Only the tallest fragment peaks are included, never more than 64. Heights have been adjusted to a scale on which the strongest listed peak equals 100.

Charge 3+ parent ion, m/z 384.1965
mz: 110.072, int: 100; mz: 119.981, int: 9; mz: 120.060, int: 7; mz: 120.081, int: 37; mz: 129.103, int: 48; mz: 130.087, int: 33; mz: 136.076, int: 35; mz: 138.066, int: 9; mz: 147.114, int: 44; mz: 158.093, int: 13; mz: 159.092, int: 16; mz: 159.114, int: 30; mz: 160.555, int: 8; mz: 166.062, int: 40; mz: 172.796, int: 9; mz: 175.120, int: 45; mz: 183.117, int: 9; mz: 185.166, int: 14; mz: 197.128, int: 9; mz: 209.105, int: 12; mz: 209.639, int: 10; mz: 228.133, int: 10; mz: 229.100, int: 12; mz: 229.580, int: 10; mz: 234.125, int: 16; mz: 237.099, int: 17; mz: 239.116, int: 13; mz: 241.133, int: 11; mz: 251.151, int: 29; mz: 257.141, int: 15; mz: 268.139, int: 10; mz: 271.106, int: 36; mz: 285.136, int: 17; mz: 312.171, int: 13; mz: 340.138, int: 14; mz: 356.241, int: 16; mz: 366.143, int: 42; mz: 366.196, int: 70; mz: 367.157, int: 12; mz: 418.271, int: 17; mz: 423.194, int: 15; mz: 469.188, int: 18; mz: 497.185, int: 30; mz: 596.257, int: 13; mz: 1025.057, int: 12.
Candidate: [Formyl]-HAEMVHTGLK (80%); anything else (20%)
Measured neutral mass: 1149.568 Da
Explained peaks: imm. H = 110.072; y1-H2O = 129.103; y1-NH3 = 130.087; a1 = 138.066; y1 = 147.114; y3++ = 159.114; b1 = 166.062; a2 = 209.105; y4++ = 209.639; b2 = 237.099; internal HT = 239.116; b3 = 366.143; b6++ = 367.157; y4 = 418.271; a4 = 469.188; b4 = 497.185; b5 = 596.257

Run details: The sample under study is from Homo sapiens. RKO lysates incubated with GAP or DMSO (DARTS), SDS-PAGE, in-gel reduction, alkylation and trypsin digestion; nanoLC C18 30-min gradient, data-dependent MS/MS on Orbitrap, label-free. Proteins were subjected to digestion with trypsin. Tandem mass spectra were obtained on Orbitrap Fusion Lumos by means of HCD fragmentation.